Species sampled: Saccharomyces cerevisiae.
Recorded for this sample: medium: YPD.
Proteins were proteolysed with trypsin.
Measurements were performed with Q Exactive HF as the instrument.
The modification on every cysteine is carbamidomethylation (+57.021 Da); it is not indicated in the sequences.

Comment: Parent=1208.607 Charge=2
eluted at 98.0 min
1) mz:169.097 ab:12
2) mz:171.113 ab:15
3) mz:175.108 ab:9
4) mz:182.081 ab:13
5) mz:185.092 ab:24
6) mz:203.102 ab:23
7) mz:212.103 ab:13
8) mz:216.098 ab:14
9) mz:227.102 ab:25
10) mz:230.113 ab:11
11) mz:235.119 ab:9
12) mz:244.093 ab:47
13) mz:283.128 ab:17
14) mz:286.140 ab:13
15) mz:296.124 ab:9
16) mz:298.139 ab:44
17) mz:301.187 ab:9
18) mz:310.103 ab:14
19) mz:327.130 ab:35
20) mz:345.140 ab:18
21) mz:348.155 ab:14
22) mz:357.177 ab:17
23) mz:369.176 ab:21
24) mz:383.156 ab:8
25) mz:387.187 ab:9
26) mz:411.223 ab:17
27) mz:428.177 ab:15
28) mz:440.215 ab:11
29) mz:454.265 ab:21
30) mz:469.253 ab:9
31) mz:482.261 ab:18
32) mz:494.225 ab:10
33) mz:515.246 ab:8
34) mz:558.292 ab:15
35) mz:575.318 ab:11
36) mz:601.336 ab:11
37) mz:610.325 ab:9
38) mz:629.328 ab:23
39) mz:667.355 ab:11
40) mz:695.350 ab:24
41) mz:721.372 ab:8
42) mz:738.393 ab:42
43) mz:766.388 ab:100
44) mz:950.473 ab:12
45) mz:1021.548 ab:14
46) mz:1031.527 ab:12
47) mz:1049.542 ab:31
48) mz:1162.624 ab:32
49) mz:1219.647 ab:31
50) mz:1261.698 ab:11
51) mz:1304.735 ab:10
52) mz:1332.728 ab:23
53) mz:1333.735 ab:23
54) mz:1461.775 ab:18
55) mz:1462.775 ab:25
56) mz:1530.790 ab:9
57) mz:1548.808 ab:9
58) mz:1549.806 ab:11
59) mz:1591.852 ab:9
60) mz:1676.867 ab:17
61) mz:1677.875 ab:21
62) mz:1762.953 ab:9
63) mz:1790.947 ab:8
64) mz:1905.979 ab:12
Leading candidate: APEALFHPSVLGLESAGIDQTTY [0.99]
Modified residues: none
Theoretical neutral mass: 2415.1958 Da
Cleavages seen: 16 of 22
Protein: Actin (ACT1, P60010)
Protein positions: 257-279
Neutral mass: 2415.199 Da
Termini: one end was not made by the enzyme
Residues whose order the peaks leave open: A1-P2, P8-S9, A16-G17, I18-T21
Peak labels:
169.097  b2
182.081  y1
216.098  int. SAG
283.128  y2
286.140  int. GID
298.139  b3
327.130  int. DQT-H2O
345.140  int. DQT
357.177  int. IDQ
369.176  b4
387.187  int. GLES
411.223  int. PEAL
454.265  a5
469.253  int. ALFH
482.261  b5
494.225  y4-H2O
558.292  int. PEALF
601.336  a6
610.325  b12++
629.328  b6
695.350  int. PEALFH
738.393  a7
766.388  b7
950.473  b9
1021.548  a10
1031.527  b10-H2O
1049.542  b10
1162.624  b11
1219.647  b12
1304.735  a13
1332.728  b13
1333.735  b13 13C
1461.775  b14
1462.775  b14 13C
1530.790  b15-H2O
1548.808  b15
1549.806  b15 13C
1676.867  b17
1677.875  b17 13C